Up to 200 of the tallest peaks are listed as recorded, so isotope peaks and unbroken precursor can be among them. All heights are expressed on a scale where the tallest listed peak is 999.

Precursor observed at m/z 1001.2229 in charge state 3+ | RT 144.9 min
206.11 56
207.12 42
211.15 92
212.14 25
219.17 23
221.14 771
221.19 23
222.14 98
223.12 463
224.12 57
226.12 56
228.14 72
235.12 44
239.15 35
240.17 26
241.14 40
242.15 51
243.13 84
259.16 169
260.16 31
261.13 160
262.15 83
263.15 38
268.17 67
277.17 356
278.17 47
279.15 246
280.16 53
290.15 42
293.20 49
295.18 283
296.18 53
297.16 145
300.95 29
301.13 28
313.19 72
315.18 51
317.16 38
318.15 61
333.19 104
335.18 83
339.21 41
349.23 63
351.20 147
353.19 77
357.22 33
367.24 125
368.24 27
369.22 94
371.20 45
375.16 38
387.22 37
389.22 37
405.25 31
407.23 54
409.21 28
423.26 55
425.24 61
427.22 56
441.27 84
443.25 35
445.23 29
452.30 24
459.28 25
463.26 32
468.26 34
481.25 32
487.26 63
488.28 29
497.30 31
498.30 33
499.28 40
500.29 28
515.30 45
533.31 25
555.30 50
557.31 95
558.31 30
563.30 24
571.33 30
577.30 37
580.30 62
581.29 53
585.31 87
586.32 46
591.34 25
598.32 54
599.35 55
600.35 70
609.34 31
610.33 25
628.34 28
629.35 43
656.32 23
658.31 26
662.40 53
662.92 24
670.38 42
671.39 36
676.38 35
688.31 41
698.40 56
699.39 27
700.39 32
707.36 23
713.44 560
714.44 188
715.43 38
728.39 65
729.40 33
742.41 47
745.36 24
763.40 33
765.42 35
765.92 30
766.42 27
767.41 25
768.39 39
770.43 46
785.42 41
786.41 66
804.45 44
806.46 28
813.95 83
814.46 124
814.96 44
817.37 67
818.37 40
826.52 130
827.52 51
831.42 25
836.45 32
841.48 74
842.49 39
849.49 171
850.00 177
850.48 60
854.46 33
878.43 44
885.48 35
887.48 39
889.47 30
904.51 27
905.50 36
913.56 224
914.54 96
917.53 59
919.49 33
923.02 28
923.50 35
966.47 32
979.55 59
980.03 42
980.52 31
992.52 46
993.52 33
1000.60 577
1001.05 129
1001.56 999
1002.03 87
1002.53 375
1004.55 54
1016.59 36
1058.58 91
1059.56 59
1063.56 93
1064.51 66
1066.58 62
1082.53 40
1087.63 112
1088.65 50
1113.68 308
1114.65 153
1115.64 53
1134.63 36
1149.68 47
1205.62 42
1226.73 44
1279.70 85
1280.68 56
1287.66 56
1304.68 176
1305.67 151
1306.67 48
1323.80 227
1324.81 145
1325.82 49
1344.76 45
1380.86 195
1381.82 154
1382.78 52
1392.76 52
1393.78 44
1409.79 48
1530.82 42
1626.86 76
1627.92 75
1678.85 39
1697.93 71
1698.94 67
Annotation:
713.44 y(6)
1113.68 y(10)
1323.80 y(12)
913.56 y(8)
714.44 y(6) iso1
850.00 y(16)++ iso1
849.49 y(16)++
1324.81 y(12) iso1
826.52 y(7)
262.15 y(2)
841.48 b(8)
1697.93 y(16)
1698.94 y(16) iso1
728.39 b(7)
226.12 APG internal
599.35 b(6)
1004.55 b(9)
662.40 y(12)++
242.15 b(3)
827.52 y(7) iso1
1325.82 y(12) iso2
1226.73 y(11)
339.21 b(4)
1678.85 b(16)
842.49 b(8) iso1
357.22 y(6)++
729.40 b(7) iso1
498.30 PIISS internal
763.40 PLFELY internal
405.25 y(7)-NH3++
Best hit: VAAPLFELYDNAPGYGPIISSLPQLLSR, very likely
Elemental formula: C140H217N33O40 | Monoisotopic mass: 3000.5961 Da | Mass error: +16.9 ppm | Share of listed intensity explained: 20% | Cleavages seen: 14 of 27 | Protein: Cleavage and polyadenylation specificity factor subunit 5 (NUDT21, O43809) | Protein positions: 194-221 | Organism: Homo sapiens | Observed mass: 3000.647 Da | Cleavage: one end was not made by the enzyme

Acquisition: Biological source: Homo sapiens. Sample details: strain: HK-2; material: cells. Proteins were proteolysed with trypsin. Mass spectrometer: Q Exactive. Fragmentation method: HCD.